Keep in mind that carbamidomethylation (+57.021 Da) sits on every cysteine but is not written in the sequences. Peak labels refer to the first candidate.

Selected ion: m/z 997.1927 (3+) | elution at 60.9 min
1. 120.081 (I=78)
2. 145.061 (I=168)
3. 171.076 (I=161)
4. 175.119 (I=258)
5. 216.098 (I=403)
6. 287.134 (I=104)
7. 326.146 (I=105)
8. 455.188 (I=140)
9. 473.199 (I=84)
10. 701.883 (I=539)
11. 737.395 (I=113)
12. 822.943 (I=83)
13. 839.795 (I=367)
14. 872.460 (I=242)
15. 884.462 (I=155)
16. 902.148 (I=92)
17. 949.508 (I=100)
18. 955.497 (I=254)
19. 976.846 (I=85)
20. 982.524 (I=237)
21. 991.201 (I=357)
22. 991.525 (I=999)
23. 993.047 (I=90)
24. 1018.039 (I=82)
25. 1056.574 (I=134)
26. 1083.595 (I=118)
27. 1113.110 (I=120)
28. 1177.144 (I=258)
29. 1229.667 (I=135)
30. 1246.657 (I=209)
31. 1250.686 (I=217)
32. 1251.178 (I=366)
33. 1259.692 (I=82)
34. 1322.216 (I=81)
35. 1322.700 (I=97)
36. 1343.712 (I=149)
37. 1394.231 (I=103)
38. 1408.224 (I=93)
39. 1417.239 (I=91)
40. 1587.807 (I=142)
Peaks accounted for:
  175.119 y1+
  737.395 y7+
  884.462 y8+
  955.497 y9+
  1083.595 y10+
  1246.657 y11+
  701.883 y12++
  822.943 y14++
  145.061 b2+
  216.098 b3+
  287.134 b4+
  473.199 b6+
  1587.807 b16+
  872.460 b17++
  1018.039 b19++
  1408.224 b27++
  1056.574 y18-NH3++
  1113.110 y19-NH3++
  1177.144 y21-NH3++
  1250.686 y22-NH3++
  1343.712 y24-NH3++
  326.146 b5-H2O+
  455.188 b6-H2O+
  991.525 precursor-NH3+++
  120.081 imm(F)
  1251.178 y22-NH3++ isotope
Candidate: SGAAGEFGALQTVRLERYKAFYITGGAR (prob. 0.90)
Modified residues: none
Formula: C134H209N39O39
Calculated mass: 2988.5570 Da
Explained intensity: 73%
Source protein: Arylsulfatase G (ARSG, Q96EG1)
Position in protein: 411-438
Observed mass: 2988.556 Da
Order not fixed by the main ion series: S1-G2, G5-E6, F7-R14, L15-E16, Y22-A27

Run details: The sample material stems from Homo sapiens. How were the ions fragmented? By HCD.